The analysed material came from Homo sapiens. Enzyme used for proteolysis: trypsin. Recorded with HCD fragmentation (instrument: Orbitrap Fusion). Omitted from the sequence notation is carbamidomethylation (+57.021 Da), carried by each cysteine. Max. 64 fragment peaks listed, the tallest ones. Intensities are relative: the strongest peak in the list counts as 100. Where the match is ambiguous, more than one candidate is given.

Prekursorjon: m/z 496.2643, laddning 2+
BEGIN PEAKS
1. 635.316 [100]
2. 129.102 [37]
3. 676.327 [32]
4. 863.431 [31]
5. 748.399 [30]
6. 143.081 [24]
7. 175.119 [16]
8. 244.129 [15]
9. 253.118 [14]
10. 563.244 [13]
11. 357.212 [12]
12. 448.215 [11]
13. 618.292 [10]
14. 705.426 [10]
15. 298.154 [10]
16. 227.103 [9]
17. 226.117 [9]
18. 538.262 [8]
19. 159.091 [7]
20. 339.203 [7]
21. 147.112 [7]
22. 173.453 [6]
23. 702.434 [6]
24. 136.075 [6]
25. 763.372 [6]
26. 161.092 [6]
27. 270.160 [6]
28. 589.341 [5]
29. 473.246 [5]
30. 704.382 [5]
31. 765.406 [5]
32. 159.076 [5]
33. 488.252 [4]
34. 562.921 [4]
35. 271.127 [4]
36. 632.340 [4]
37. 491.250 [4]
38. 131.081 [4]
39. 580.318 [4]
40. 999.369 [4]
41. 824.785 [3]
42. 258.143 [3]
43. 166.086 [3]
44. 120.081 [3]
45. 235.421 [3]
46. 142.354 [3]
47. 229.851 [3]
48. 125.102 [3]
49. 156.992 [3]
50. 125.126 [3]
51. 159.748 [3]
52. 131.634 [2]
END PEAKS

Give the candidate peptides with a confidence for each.
KDIPSFER
Reliability: 99%

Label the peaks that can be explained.
imm F = 120.081; y(1) = 175.119; b(2)-18 = 226.117; b(2)-17 = 227.103; b(2) = 244.129; b(3)-18 = 339.203; b(3) = 357.212; y(4) = 538.262; y(5)-17 = 618.292; y(5) = 635.316; y(6) = 748.399; y(7) = 863.431

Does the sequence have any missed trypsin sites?
1, on the C-terminal side of K1.

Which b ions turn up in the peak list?
b2 and b3.

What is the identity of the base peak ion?
mz=635.316; ion=y(5); description=the last 5 residues (PSFER), charge 1+